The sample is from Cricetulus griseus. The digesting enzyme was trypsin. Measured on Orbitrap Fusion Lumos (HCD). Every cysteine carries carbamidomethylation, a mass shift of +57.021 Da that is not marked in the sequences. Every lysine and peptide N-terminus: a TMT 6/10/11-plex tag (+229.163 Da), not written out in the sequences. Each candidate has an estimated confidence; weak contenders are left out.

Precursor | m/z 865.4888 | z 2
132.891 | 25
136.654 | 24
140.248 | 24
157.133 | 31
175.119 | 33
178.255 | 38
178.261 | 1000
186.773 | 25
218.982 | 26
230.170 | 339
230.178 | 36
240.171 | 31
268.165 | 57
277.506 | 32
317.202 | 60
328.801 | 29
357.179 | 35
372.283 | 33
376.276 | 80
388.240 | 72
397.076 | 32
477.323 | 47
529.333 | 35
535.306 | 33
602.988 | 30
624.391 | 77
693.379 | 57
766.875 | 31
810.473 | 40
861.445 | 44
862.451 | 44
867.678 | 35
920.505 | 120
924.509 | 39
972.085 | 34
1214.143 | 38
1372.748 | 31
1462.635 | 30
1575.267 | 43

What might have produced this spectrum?
SAFGTLNWFTK (0.99)

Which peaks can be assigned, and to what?
376.276 (y1), 477.323 (y2), 624.391 (y3), 810.473 (y4), 924.509 (y5), 317.202 (b1), 388.240 (b2), 535.306 (b3), 693.379 (b5), 920.505 (b7), 230.170 (intact tag)

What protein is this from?
Anoctamin (Ano6, A0A8C2QCZ7), residues 178 to 188 (not unique: other genes encoding it, 2).

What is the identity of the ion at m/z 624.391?
m/z 624.391 is assigned as y3, that is, the last 3 residues (FTK), charge 1+.

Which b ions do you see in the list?
b1, b2, b3, b5 and b7.